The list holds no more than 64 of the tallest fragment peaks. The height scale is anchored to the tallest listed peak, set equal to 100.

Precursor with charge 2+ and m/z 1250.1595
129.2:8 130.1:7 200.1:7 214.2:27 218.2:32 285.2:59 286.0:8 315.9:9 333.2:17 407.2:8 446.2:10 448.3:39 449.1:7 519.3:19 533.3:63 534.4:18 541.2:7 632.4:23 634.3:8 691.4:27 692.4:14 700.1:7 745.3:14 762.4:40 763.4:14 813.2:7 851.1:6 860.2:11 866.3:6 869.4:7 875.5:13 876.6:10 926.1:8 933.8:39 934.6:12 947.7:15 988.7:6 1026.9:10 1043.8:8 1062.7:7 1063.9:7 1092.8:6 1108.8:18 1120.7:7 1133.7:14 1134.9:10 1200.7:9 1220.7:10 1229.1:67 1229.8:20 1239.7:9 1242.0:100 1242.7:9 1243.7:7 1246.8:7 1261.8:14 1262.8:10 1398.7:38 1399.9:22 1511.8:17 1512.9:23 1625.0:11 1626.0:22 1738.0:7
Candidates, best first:
1. (carb)-GLAYADGAILLHQADTTLVSLDAK, good
Modifications: carbamylation on the N-terminus; Chemical formula: C110H179N29O37; Calculated mass: 2498.3017 Da; Mass error: +1.1 ppm; Share of listed intensity explained: 72%; Bonds covered: 19 of 23; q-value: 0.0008; Neutral mass: 2498.304 Da; Residues whose order the peaks leave open: G1-L2, T16-L18, A23-K24
Fragment matches: 1242.0 (precursor-NH3++), 533.3 (y5), 285.2 (b3), 762.4 (b8), 448.3 (b4), 933.8 (y18++), 1398.7 (y13), 218.2 (y2), 214.2 (b2), 691.4 (b7), 632.4 (y6), 1399.9 (y13 13C), 519.3 (b5), 534.4 (y5 13C), 1511.8 (y14), 333.2 (y3), 947.7 (y9), 1133.7 (y11), 1261.8 (y12), 745.3 (y7 or b8-NH3), 763.4 (b8 13C), 692.4 (b7 13C), 875.5 (b9), 1625.0 (y15), 1134.9 (y11 13C), 1026.9 (y20++), 1220.7 (b12-H2O), 1262.8 (y12 13C), 446.2 (y4), 634.3 (b6), 129.2 (y1-H2O), 813.2 (y15++), 1062.7 (y10), 700.1 (y13++), 449.1 (b4 13C), 200.1 (y2-H2O), 1738.0 (y16), 988.7 (b10)

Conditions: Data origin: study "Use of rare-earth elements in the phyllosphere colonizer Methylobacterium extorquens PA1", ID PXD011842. Origin (species): Methylorubrum extorquens PA1. Sample conditions: strain: PA1; material: bacterial cells; setting: in planta (Arabidopsis thaliana phyllosphere). Protease for the digest: trypsin. Note that the data were acquired on Orbitrap Fusion with HCD fragmentation. Expect fragment mass errors of up to 0.5 m/z.